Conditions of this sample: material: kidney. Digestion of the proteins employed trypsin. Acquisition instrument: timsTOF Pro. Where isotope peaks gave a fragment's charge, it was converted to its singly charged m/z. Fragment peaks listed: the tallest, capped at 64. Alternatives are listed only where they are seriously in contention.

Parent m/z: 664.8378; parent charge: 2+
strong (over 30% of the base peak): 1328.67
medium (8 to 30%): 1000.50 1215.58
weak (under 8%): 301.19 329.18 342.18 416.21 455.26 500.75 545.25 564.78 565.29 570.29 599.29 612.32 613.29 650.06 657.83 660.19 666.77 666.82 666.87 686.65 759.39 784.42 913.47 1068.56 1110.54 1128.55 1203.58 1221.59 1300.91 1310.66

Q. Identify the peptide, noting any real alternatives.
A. ISGASEK[+86.0368]DIVHS
Conf.: 90%

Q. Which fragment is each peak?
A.
ion	m/z
a4	301.19
b4	329.18
y3	342.18
b5	416.21
y4	455.26
y8^2	500.75
b6	545.25
y10^2	564.78
y5	570.29
y11-18^2	599.29
b11^2	612.32
b7	759.39
y6	784.42
y7	913.47
y8	1000.50
b10-18	1068.56
y10-18	1110.54
y10	1128.55
y11	1215.58
precursor	1328.67

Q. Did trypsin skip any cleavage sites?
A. There are none.